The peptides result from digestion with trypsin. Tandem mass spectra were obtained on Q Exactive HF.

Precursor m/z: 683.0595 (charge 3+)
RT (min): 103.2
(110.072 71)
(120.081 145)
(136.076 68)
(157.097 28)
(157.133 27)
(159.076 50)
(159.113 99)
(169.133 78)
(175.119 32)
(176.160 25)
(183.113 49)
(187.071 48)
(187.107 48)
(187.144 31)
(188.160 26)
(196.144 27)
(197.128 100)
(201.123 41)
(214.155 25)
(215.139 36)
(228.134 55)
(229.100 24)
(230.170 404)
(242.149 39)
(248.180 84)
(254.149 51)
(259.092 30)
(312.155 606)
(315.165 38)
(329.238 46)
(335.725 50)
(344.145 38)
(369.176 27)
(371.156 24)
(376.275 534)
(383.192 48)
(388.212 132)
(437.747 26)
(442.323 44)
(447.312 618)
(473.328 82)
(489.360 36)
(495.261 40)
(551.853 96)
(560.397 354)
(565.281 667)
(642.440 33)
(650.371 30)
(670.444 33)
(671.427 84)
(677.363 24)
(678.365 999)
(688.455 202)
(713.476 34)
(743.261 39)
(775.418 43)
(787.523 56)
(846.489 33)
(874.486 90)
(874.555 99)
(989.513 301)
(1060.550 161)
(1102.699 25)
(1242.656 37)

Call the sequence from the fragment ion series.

The precursor sits at m/z 683.0595 with charge 3+, so the neutral mass is 2046.157 Da.

Series: y; read from: C-terminus; start: water plus a proton (19.018):
y1 376.275: +357.257 = K(+229.16)
y2 447.312: +71.037 = A
y3 560.397: +113.085 = L/I
y4 688.455: +128.058 = Q
y5 787.523: +99.068 = V
y6 874.555: +87.032 = S
The last y ion falls 1172.61 short of MH+, which corresponds to a gap, left open

b series (read from the N-terminus; start 1.007, a proton):
b? 565.281: +564.274 = a gap, left open
b? 678.365: +113.084 = L/I
b? 775.418: +97.053 = P
b? 874.486: +99.068 = V
b? 989.513: +115.027 = D
b? 1060.550: +71.037 = A

Between the cleavages of b 1060.550 and y 874.555, by the precursor mass: 113.07 = L/I

These steps get as far as [gap 564.274]LPVDALSVQLAK(+229.16), leaving the gaps open. Read L as L or I.

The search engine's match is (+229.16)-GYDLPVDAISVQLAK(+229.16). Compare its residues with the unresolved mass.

(+229.16)-GYD weighs 564.275, for the gap of 564.274.
The whole peptide comes to 2046.177 Da, against 2046.157 measured.

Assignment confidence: near certain, 99%
Interpreted peaks: [(376.28, "y1"), (447.31, "y2"), (560.40, "y3"), (688.46, "y4"), (787.52, "y5"), (874.56, "y6"), (565.28, "b3"), (678.37, "b4"), (775.42, "b5"), (874.49, "b6"), (989.51, "b7"), (1060.55, "b8"), (670.44, "y4-H2O"), (671.43, "y4-NH3"), (1242.66, "b10-H2O"), (650.37, "a4"), (846.49, "a6"), (159.08, "int. DA-CO"), (159.11, "int. SV-CO"), (169.13, "int. PV-CO"), (183.11, "int. IS-H2O"), (187.07, "int. DA"), (187.11, "int. SV"), (197.13, "int. PV"), (201.12, "int. IS"), (214.16, "int. QL-CO"), (228.13, "int. VQ"), (242.15, "int. QL"), (312.16, "int. PVD"), (315.17, "int. SVQ"), (383.19, "int. PVDA"), (136.08, "Y immonium"), (230.17, "tag ion")]